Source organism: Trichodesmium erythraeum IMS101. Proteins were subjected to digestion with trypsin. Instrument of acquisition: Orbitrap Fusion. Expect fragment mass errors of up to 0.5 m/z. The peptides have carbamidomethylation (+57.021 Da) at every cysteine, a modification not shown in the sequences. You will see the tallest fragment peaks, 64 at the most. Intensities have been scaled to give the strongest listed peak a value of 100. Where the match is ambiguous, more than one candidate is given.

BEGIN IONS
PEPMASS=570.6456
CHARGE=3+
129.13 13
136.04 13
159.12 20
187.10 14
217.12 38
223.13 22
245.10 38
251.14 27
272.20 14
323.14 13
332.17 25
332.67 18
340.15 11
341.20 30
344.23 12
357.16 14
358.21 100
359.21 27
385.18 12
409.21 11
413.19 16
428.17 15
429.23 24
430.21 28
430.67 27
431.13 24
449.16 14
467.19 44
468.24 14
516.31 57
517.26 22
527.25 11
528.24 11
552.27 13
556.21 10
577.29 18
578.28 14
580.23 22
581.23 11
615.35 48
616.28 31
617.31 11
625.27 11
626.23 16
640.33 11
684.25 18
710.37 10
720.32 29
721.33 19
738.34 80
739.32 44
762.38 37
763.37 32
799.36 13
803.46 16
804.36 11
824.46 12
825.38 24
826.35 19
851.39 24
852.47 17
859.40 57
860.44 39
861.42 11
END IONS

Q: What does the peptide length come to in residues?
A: It has 16 residues.

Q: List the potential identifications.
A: HISEITGLPFVSAPNK
Reliability: high

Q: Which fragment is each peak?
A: 358.21 -> y3; 738.34 -> b7; 859.40 -> y8; 516.31 -> y5; 615.35 -> y6; 467.19 -> b4; 739.32 -> b7 M+1; 860.44 -> y8 M+1; 762.38 -> y7; 341.20 -> y3-NH3 or b6²⁺; 720.32 -> b7-H2O; 430.21 -> y8²⁺; 359.21 -> y3 M+1; 251.14 -> b2; 429.23 -> y4; 851.39 -> b8; 580.23 -> b5; 517.26 -> y5 M+1; 223.13 -> a2; 449.16 -> b4-H2O; 468.24 -> b4 M+1; 552.27 -> a5; 581.23 -> b5 M+1; 340.15 -> y3-H2O; 710.37 -> a7